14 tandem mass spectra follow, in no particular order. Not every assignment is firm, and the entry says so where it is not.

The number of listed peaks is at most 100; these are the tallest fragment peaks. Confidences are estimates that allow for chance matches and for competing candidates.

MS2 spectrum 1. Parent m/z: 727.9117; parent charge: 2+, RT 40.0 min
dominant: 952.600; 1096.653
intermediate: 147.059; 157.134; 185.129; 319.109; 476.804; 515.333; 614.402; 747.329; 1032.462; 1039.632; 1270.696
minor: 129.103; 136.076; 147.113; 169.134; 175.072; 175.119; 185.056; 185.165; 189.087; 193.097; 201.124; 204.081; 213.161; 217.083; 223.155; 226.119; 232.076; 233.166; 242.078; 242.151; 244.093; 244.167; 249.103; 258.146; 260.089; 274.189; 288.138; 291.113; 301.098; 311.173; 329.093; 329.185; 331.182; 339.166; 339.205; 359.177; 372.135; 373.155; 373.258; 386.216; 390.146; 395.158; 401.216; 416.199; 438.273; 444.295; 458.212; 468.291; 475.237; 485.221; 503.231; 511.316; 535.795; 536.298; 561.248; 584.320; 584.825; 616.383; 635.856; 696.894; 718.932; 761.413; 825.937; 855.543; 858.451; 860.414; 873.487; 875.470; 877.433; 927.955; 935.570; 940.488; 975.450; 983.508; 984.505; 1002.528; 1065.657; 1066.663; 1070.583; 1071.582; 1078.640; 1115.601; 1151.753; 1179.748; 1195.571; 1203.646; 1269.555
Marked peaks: no assignments
Candidate: none found

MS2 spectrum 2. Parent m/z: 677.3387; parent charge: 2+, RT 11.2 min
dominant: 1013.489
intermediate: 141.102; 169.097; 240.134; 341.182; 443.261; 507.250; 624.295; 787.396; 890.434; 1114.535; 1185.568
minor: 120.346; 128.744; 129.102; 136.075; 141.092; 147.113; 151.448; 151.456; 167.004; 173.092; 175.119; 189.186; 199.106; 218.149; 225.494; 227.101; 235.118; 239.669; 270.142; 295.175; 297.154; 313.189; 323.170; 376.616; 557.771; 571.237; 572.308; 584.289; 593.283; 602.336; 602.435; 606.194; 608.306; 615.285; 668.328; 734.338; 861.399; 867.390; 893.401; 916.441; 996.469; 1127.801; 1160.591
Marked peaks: 147.113 -> y1 +K, 218.149 -> y2 +A, 443.261 -> y4 +PQ, 572.308 -> y5 +E, 787.396 -> y7 +SQ, 916.441 -> y8 +E, 1013.489 -> y9 +P, 507.250 -> y9++, 1114.535 -> y10 +T, 557.771 -> y10++, 1185.568 -> y11 +A, 593.283 -> y11++, 169.097 -> b2 +[Delta:H(2)C(2)]-AA, 240.134 -> b3 +A, 341.182 -> b4 +T, 129.102 -> y1-H2O, 996.469 -> y9-NH3, 584.289 -> y11-H2O++, 323.170 -> b4-H2O, 893.401 -> b9-H2O, 141.102 -> a2, 313.189 -> a4, 668.328 -> parent-H2O++, 173.092 -> AT internal, 199.106 -> TP internal, 227.101 -> PE internal, 270.142 -> ATP internal, 297.154 -> PQA internal, 571.237 -> PESQE internal
Candidate: [Delta:H(2)C(2)]-AAATPESQEPQAK [highly likely, 85%]

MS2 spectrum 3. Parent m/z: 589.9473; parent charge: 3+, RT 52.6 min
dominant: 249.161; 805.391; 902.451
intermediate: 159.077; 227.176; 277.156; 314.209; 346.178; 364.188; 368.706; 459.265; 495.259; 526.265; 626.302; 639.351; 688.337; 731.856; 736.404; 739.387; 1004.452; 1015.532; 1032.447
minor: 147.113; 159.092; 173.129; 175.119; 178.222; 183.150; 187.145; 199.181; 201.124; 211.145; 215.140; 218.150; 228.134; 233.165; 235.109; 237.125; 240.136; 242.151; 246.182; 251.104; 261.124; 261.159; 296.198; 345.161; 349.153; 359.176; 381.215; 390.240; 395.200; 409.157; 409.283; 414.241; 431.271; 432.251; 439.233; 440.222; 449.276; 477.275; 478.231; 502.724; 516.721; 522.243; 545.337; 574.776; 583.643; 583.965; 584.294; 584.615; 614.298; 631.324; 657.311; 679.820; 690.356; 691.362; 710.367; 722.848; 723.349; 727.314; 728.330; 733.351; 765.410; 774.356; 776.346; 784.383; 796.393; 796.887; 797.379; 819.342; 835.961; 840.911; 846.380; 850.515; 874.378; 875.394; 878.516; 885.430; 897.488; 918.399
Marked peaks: 175.119 -> y1 +R, 439.233 -> y3 +YT, 526.265 -> y4 +S, 639.351 -> y5 +L, 736.404 -> y6 +P, 368.706 -> y6++, 574.776 -> y10++, 688.337 -> y12++ +NL, 731.856 -> y13++ +S, 805.391 -> y14++ +F, 840.911 -> y15++ +A, 159.077 -> b2 +SA, 1032.447 -> b10, 679.820 -> y12-NH3++, 722.848 -> y13-H2O++, 723.349 -> y13-NH3++, 796.393 -> y14-H2O++, 1004.452 -> a10, 346.178 -> LSY-H2O internal, 349.153 -> FSN internal, 364.188 -> LSY internal, 796.887 -> y14-H2O++ 13C
Candidate: SAFSNLFGGEPLSYTR and a sodium ion in place of a proton (+21.982 Da), position not fixed by the fragments [highly likely, 90%]

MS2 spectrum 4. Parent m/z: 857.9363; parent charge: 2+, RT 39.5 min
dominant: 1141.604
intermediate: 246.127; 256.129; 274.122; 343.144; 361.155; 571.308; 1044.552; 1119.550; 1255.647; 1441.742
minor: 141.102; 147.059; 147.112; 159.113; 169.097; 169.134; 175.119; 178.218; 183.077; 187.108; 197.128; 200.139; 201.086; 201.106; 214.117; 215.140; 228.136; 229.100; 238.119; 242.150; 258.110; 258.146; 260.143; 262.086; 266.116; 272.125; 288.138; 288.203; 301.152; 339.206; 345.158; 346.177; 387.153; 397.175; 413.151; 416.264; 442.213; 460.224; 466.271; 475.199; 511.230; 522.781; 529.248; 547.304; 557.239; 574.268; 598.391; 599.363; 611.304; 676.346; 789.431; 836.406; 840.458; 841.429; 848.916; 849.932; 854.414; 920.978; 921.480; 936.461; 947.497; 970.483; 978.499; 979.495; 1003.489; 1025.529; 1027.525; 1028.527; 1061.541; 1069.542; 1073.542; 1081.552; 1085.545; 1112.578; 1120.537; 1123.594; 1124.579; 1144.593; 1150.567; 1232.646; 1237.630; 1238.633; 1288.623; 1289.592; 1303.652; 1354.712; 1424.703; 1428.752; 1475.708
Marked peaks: 175.119 -> y1 +R, 288.203 -> y2 +L, 416.264 -> y3 +Q, 547.304 -> y4 +M, 676.346 -> y5 +E, 789.431 -> y6 +I, 947.497 -> y8 +SA, 1044.552 -> y9 +P, 522.781 -> y9++, 1141.604 -> y10 +P, 571.308 -> y10++, 1255.647 -> y11 +N, 1354.712 -> y12 +V, 1441.742 -> y13 +S, 274.122 -> b2 +VC[Propionamide], 361.155 -> b3 +S, 460.224 -> b4 +V, 574.268 -> b5 +N, 1027.525 -> y9-NH3, 1123.594 -> y10-H2O, 1124.579 -> y10-NH3, 1237.630 -> y11-H2O, 1238.633 -> y11-NH3, 343.144 -> b3-H2O, 442.213 -> b4-H2O, 557.239 -> b5-NH3, 1150.567 -> b11-H2O, 246.127 -> a2, 159.113 -> SV-CO internal, 169.097 -> SV-H2O internal, 187.108 -> SV internal, 214.117 -> VN internal, 238.119 -> PSA-H2O internal, 242.150 -> QL internal, 256.129 -> PSA internal, 262.086 -> C[Propionamide]S internal, 301.152 -> SVN internal, 475.199 -> C[Propionamide]SVN internal
Candidate: VC[Propionamide]SVNPPSAIEMQLR [more likely than not, 75%]

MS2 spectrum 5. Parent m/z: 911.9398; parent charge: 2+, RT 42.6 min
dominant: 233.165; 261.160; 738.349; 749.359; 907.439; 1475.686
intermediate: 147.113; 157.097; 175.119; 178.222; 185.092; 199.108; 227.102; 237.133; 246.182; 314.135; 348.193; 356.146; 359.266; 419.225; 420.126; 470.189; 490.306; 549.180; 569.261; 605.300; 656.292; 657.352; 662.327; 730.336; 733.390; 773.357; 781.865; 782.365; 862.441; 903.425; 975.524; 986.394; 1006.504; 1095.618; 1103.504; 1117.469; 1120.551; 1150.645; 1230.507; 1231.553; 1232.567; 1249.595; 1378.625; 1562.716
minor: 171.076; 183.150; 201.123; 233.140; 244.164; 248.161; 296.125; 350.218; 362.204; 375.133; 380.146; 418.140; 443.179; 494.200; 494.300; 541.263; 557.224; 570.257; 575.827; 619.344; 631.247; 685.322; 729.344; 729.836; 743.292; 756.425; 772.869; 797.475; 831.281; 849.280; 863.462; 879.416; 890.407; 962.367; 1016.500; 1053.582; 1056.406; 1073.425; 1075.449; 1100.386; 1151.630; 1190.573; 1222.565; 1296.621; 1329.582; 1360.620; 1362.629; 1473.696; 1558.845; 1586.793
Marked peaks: 147.113 -> y1 +K, 246.182 -> y2 +V, 359.266 -> y3 +L, 490.306 -> y4 +M, 619.344 -> y5 +E, 733.390 -> y6 +N, 907.439 -> y7 +C[Propionamide], 1006.504 -> y8 +V, 1120.551 -> y9 +N, 1249.595 -> y10 +E, 1378.625 -> y11 +E, 1475.686 -> y12 +P, 738.349 -> y12++, 1562.716 -> y13 +S, 781.865 -> y13++, 261.160 -> b2 +FL, 348.193 -> b3 +S, 890.407 -> y7-NH3, 1232.567 -> y10-NH3, 1360.620 -> y11-H2O, 729.344 -> y12-H2O++, 729.836 -> y12-NH3++, 773.357 -> y13-NH3++, 685.322 -> b6-H2O, 233.165 -> a2, 903.425 -> parent-NH3++, 157.097 -> SP-CO internal, 185.092 -> SP internal, 199.108 -> PE-CO internal, 201.123 -> LS internal, 227.102 -> PE internal, 296.125 -> SPE-H2O internal, 314.135 -> SPE internal, 356.146 -> PEE internal, 375.133 -> NEM internal, 418.140 -> C[Propionamide]NE internal, 443.179 -> SPEE internal, 470.189 -> PEEN internal, 549.180 -> C[Propionamide]NEM internal, 569.261 -> PEENV internal, 730.336 -> y12-NH3++ 13C, 782.365 -> y13++ 13C
Candidate: FLSPEENVC[Propionamide]NEMLVK [highly likely, 90%]

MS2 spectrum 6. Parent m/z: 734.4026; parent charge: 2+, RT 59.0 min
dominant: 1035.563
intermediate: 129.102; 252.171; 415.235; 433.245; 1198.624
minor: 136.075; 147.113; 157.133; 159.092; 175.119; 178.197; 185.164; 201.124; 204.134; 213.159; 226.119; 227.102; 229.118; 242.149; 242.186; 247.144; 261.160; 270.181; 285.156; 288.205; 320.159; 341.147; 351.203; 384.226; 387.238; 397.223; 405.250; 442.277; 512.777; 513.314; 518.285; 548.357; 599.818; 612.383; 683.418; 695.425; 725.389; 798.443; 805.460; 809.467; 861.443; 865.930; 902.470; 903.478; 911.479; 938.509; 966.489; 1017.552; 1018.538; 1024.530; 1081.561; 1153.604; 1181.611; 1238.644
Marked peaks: 175.119 -> y1 +R, 288.205 -> y2 +L, 548.357 -> y4 +FL, 695.425 -> y5 +F, 809.467 -> y6 +N, 938.509 -> y7 +E, 1035.563 -> y8 +P, 518.285 -> y8++, 1198.624 -> y9 +Y, 599.818 -> y9++, 270.181 -> b2 +[Formyl]-IK, 433.245 -> b3 +Y, 1017.552 -> y8-H2O, 1018.538 -> y8-NH3, 252.171 -> b2-H2O, 415.235 -> b3-H2O, 242.186 -> a2, 405.250 -> a3, 227.102 -> PE internal, 261.160 -> FL internal, 341.147 -> PEN internal, 136.075 -> immonium Y
Candidate: [Formyl]-IKYPENFFLLR [more likely than not, 80%]; alternatively IK[Formyl]YPENFFLLR [less likely, 5%]

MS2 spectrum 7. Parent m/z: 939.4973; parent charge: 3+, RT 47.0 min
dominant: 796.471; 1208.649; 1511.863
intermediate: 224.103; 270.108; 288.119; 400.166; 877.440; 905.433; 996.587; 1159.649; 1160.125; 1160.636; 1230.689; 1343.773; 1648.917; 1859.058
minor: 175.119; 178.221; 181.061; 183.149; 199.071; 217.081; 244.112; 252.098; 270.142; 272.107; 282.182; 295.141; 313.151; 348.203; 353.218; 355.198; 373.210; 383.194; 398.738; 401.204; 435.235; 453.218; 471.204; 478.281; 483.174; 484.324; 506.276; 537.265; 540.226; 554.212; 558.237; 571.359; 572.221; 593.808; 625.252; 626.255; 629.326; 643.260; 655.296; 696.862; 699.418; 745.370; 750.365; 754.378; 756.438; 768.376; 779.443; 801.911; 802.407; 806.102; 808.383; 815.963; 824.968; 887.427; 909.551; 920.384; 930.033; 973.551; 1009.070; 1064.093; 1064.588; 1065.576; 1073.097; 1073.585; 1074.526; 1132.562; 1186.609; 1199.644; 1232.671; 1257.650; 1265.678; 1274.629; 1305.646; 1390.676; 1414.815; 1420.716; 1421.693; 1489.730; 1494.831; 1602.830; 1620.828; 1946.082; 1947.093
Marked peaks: 175.119 -> y1 +R, 484.324 -> y4 +PIV, 571.359 -> y5 +S, 699.418 -> y6 +Q, 796.471 -> y7 +P, 398.738 -> y7++, 909.551 -> y8 +L, 996.587 -> y9 +S, 1159.649 -> y10 +Y, 1230.689 -> y11 +A, 1343.773 -> y12 +L, 1414.815 -> y13 +A, 1511.863 -> y14 +P, 756.438 -> y14++, 1648.917 -> y15 +H, 824.968 -> y15++, 1859.058 -> y17 +PL, 930.033 -> y17++, 1946.082 -> y18 +S, 973.551 -> y18++, 1009.070 -> y19++ +A, 1073.097 -> y20++ +Q, 1160.125 -> y21++ +C[Propionamide], 1208.649 -> y22++ +P, 217.081 -> b2 +ES, 288.119 -> b3 +A, 401.204 -> b4 +L, 1305.646 -> b12, 779.443 -> y7-NH3, 1494.831 -> y14-NH3, 815.963 -> y15-H2O++, 1064.093 -> y20-H2O++, 1064.588 -> y20-NH3++, 1199.644 -> y22-H2O++, 199.071 -> b2-H2O, 270.108 -> b3-H2O, 383.194 -> b4-H2O, 373.210 -> a4, 244.112 -> PC[Propionamide]-CO internal, 272.107 -> PC[Propionamide] internal, 282.182 -> ALP internal, 295.141 -> PQS-H2O internal, 313.151 -> PQS internal, 348.203 -> PLH internal, 353.218 -> PALA internal, 400.166 -> PC[Propionamide]Q internal, 435.235 -> SPLH internal, 471.204 -> PC[Propionamide]QA internal, 558.237 -> PC[Propionamide]QAS internal, 1160.636 -> y21++ 13C, 1947.093 -> y18 13C
Candidate: ESALPC[Propionamide]QASPLHPALAYSLPQSPIVR [highly likely, 90%]

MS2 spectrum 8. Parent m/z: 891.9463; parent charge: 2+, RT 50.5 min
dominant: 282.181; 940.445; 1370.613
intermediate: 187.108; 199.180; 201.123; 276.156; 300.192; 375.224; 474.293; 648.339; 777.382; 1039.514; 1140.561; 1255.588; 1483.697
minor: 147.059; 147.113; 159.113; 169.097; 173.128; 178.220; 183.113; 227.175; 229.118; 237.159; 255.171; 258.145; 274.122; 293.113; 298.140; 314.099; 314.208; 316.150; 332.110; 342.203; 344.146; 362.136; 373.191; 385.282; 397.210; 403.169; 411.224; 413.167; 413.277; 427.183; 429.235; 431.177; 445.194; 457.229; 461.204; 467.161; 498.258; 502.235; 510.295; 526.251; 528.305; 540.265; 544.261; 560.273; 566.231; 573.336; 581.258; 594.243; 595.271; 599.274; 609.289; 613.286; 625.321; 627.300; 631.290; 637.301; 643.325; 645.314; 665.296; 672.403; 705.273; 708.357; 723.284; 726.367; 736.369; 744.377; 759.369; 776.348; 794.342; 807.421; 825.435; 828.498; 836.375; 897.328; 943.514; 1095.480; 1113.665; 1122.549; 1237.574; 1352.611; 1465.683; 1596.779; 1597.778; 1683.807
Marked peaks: 147.113 -> y1 +K, 276.156 -> y2 +E, 375.224 -> y3 +V, 474.293 -> y4 +V, 648.339 -> y5 +C[Propionamide], 777.382 -> y6 +E, 940.445 -> y7 +Y, 1039.514 -> y8 +V, 1140.561 -> y9 +T, 1255.588 -> y10 +D, 1370.613 -> y11 +D, 1483.697 -> y12 +L, 1596.779 -> y13 +L, 1683.807 -> y14 +S, 187.108 -> b2 +VS, 300.192 -> b3 +L, 413.277 -> b4 +L, 528.305 -> b5 +D, 643.325 -> b6 +D, 744.377 -> b7 +T, 258.145 -> y2-H2O, 759.369 -> y6-H2O, 1122.549 -> y9-H2O, 1237.574 -> y10-H2O, 1352.611 -> y11-H2O, 1465.683 -> y12-H2O, 169.097 -> b2-H2O, 282.181 -> b3-H2O, 510.295 -> b5-H2O, 625.321 -> b6-H2O, 726.367 -> b7-H2O, 825.435 -> b8-H2O, 159.113 -> a2, 385.282 -> a4, 173.128 -> SL-CO internal, 183.113 -> SL-H2O internal, 199.180 -> LL-CO internal, 201.123 -> SL internal, 227.175 -> LL internal, 229.118 -> LD internal, 274.122 -> C[Propionamide]V internal, 293.113 -> YE internal, 298.140 -> DTV-H2O internal, 314.099 -> DDT-H2O internal, 314.208 -> SLL internal, 316.150 -> DTV internal, 332.110 -> DDT internal, 342.203 -> LLD internal, 344.146 -> LDD internal, 373.191 -> C[Propionamide]VV internal, 429.235 -> SLLD internal, 431.177 -> DDTV internal, 445.194 -> LDDT internal, 457.229 -> LLDD internal, 467.161 -> YEC[Propionamide] internal, 502.235 -> EC[Propionamide]VV internal, 566.231 -> VYEC[Propionamide] internal, 1597.778 -> y13 13C
Candidate: VSLLDDTVYEC[Propionamide]VVEK [highly likely, 90%]

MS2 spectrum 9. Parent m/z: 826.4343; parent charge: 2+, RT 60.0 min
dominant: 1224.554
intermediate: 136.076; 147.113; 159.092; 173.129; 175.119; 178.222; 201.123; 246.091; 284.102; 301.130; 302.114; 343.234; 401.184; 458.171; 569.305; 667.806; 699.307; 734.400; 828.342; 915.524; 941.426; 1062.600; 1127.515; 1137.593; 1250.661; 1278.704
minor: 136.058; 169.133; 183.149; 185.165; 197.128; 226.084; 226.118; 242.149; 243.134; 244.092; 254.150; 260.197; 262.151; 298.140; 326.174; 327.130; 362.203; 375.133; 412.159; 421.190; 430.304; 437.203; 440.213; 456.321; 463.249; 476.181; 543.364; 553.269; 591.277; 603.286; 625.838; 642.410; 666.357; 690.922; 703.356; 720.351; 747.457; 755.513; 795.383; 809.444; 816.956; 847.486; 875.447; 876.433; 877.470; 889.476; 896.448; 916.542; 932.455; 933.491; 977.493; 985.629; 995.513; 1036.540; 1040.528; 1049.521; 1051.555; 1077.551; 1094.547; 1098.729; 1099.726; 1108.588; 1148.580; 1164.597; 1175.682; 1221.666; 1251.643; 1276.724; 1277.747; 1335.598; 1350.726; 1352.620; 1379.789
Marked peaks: 147.113 -> y1 +K, 343.234 -> y3 +PV, 456.321 -> y4 +I, 642.410 -> y6 +VS, 915.524 -> y8 +C[Carbamidomethyl]L, 1062.600 -> y9 +F, 1175.682 -> y10 +I, 1276.724 -> y11 +T, 246.091 -> b2 +MN, 375.133 -> b3 +E, 476.181 -> b4 +T, 458.171 -> b4-H2O
Candidate: MNETIFC[Carbamidomethyl]LVSIPVK with an M+1 precursor [almost certain, 99%]

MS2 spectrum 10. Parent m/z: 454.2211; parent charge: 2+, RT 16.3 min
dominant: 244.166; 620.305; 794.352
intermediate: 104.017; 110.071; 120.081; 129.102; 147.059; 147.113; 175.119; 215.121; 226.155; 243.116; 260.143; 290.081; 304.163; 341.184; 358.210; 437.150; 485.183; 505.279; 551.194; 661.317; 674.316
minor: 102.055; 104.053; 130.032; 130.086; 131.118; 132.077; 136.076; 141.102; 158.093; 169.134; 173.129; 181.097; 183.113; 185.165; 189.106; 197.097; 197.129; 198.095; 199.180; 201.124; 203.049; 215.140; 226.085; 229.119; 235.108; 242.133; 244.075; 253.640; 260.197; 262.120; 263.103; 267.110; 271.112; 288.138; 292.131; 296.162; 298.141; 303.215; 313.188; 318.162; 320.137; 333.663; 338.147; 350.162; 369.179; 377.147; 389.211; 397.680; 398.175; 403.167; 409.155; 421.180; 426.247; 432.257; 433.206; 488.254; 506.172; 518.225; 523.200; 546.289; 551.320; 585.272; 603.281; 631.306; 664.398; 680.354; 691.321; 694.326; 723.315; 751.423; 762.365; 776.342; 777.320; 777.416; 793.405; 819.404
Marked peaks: 147.113 -> y1 +K, 244.166 -> y2 +P, 358.210 -> y3 +N, 505.279 -> y4 +F, 620.305 -> y5 +D, 794.352 -> y6 +C[Propionamide], 397.680 -> y6++, 288.138 -> b2 +LC[Propionamide], 403.167 -> b3 +D, 129.102 -> y1-H2O, 130.086 -> y1-NH3, 226.155 -> y2-H2O, 341.184 -> y3-NH3, 488.254 -> y4-NH3, 603.281 -> y5-NH3, 776.342 -> y6-H2O, 777.320 -> y6-NH3, 260.143 -> a2, 235.108 -> DF-CO internal, 262.120 -> FN internal, 263.103 -> DF internal, 290.081 -> C[Propionamide]D internal, 377.147 -> DFN internal, 437.150 -> C[Propionamide]DF internal, 551.194 -> C[Propionamide]DFN internal, 120.081 -> immonium F
Candidate: LC[Propionamide]DFNPK [highly likely, 90%]

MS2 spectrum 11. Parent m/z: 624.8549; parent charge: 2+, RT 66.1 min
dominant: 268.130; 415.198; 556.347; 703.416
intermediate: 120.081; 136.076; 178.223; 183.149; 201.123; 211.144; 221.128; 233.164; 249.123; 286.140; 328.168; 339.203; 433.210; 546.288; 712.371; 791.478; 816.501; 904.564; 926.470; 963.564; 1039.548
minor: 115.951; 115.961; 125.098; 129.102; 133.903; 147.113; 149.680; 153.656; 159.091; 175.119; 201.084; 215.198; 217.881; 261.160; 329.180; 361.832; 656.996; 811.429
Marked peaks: 147.113 -> y1 +K, 556.347 -> y5, 703.416 -> y6 +F, 816.501 -> y7 +L, 963.564 -> y8 +F, 286.140 -> b3 +[Formyl]-GVT, 433.210 -> b4 +F, 546.288 -> b5 +L, 129.102 -> y1-H2O, 201.123 -> y2-NH3, 329.180 -> y3-NH3, 268.130 -> b3-H2O, 415.198 -> b4-H2O, 183.149 -> PI-CO internal, 211.144 -> PI internal, 221.128 -> TF-CO internal, 233.164 -> FL-CO internal, 249.123 -> TF internal, 261.160 -> FL internal, 339.203 -> PIQ internal, 120.081 -> immonium F
Candidate: [Formyl]-GVTFLFPIQAK [highly likely, 90%]

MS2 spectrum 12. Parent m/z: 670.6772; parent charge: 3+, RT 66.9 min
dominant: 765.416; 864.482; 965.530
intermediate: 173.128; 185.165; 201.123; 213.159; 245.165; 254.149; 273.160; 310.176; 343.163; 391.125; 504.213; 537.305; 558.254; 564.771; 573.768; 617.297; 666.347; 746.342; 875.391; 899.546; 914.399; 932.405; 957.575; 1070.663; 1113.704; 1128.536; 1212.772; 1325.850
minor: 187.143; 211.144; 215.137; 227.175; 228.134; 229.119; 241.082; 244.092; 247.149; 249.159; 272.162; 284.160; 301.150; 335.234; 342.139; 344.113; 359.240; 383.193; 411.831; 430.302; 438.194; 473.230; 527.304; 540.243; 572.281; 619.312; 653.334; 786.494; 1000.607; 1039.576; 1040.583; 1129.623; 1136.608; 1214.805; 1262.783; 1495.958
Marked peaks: 310.176 -> y2 +YK, 537.305 -> y4 +NI, 666.347 -> y5 +E, 765.416 -> y6 +V, 864.482 -> y7 +V, 965.530 -> y8 +T, 391.125 -> b3 +[Carbamyl]-MTD, 504.213 -> b4 +L, 617.297 -> b5 +L, 746.342 -> b6 +E, 875.391 -> b7 +E, 932.405 -> b8 +G, 914.399 -> b8-H2O, 1128.536 -> b10-H2O, 173.128 -> TV-CO internal, 187.143 -> IT-CO internal, 201.123 -> TV internal, 215.137 -> IT internal, 227.175 -> LL internal, 228.134 -> NI internal, 229.119 -> DL internal, 244.092 -> EN internal, 254.149 -> GIT-H2O internal, 272.162 -> GIT internal, 343.163 -> VEN internal
Candidate: [Carbamyl]-MTDLLEEGITVVENIYK [more likely than not, 70%]

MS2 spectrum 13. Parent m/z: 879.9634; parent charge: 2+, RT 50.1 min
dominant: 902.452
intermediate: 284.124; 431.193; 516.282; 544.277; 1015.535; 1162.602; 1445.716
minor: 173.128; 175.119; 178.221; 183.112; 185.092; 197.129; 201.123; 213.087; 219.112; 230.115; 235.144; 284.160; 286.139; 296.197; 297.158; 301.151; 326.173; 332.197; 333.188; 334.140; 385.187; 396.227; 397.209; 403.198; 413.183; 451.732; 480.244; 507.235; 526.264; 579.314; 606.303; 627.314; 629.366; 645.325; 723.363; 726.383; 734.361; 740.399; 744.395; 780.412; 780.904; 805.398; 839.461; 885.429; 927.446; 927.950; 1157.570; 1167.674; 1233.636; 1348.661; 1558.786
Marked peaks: 175.119 -> y1 +R, 333.188 -> y3 +SA, 507.235 -> y4 +C[Propionamide], 606.303 -> y5 +V, 734.361 -> y6 +Q, 805.398 -> y7 +A, 902.452 -> y8 +P, 451.732 -> y8++, 1015.535 -> y9 +L, 1162.602 -> y10 +F, 1233.636 -> y11 +A, 1348.661 -> y12 +D, 1445.716 -> y13 +P, 723.363 -> y13++, 201.123 -> b2 +VT, 744.395 -> b7, 885.429 -> y8-NH3, 183.112 -> b2-H2O, 296.197 -> b3-H2O, 579.314 -> b6-H2O, 726.383 -> b7-H2O, 839.461 -> b8-H2O, 173.128 -> a2, 185.092 -> PD-CO internal, 213.087 -> PD internal, 219.112 -> AF internal, 284.124 -> PDA internal, 297.158 -> PAQ internal, 326.173 -> LPD internal, 332.197 -> AFL internal, 334.140 -> DAF internal, 396.227 -> PAQV internal, 397.209 -> LPDA internal, 431.193 -> PDAF internal, 544.277 -> PDAFL internal
Candidate: VTLPDAFLPAQVC[Propionamide]SAR [highly likely, 90%]

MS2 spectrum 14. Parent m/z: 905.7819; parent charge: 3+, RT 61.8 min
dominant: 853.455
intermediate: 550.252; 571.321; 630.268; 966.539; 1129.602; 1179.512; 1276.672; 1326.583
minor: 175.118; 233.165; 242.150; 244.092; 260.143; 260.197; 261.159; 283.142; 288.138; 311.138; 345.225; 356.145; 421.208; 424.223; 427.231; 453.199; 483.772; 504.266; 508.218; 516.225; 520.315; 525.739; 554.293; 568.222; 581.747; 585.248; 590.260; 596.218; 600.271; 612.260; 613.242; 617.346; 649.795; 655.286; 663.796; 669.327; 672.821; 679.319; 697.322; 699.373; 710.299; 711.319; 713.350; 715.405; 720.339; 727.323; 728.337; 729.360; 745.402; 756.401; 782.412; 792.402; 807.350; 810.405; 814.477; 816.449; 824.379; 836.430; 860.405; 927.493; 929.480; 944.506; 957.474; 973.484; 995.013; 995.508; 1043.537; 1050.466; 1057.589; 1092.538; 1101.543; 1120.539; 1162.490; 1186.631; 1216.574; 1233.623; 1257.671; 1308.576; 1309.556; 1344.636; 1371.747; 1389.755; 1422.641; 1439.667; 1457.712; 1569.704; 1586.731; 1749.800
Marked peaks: 175.118 -> y1 +R, 345.225 -> y3 +GI, 571.321 -> y5 +PE, 699.373 -> y6 +Q, 756.401 -> y7 +G, 853.455 -> y8 +P, 427.231 -> y8++, 966.539 -> y9 +L, 483.772 -> y9++, 1129.602 -> y10 +Y, 1276.672 -> y11 +F, 1389.755 -> y12 +L, 995.013 -> y17++, 1043.537 -> y18++ +P, 288.138 -> b2 +C[Propionamide]L, 516.225 -> b5 +GNG, 630.268 -> b6 +N, 727.323 -> b7 +P, 824.379 -> b8 +P, 1050.466 -> b10 +PE, 1179.512 -> b11 +E, 1326.583 -> b12 +F, 1439.667 -> b13 +L, 1586.731 -> b14 +F, 1749.800 -> b15 +Y, 554.293 -> y5-NH3, 836.430 -> y8-NH3, 1371.747 -> y12-H2O, 612.260 -> b6-H2O, 613.242 -> b6-NH3, 710.299 -> b7-NH3, 807.350 -> b8-NH3, 1162.490 -> b11-NH3, 1308.576 -> b12-H2O, 1309.556 -> b12-NH3, 1422.641 -> b13-NH3, 1569.704 -> b14-NH3, 260.143 -> a2, 233.165 -> FL-CO internal, 261.159 -> FL internal, 283.142 -> PGQ internal, 311.138 -> FY internal, 356.145 -> PEE internal, 421.208 -> PPPE internal, 424.223 -> LFY internal, 453.199 -> PPEE internal, 550.252 -> PPPEE internal, 600.271 -> PPEEF internal, 697.322 -> PPPEEF internal, 713.350 -> PPEEFL internal, 995.508 -> y17++ 13C
Candidate: C[Propionamide]LGNGNPPPEEFLFYLPGQPEGIR [more likely than not, 70%]

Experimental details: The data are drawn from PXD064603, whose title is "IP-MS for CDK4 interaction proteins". The sample is from Homo sapiens. Flag immunoprecipitation-mass spectrometry was used to find proteins that interact with CDK4, seeking deubiquitinases that control CDK4 stability. HEK-293T cells were transfected with Flag-tagged CDK4 or an empty Flag vector and the anti-Flag pull-downs were compared. Sample details: strain: HEK-293T; material: cells; genotype: Flag empty vector; treatment: anti-Flag immunoprecipitation; time: 48 h after transfection; extract: Flag M2-agarose pull-down, SDS-PAGE. Protease: trypsin. Instrument = Orbitrap Fusion Lumos; fragmentation = HCD.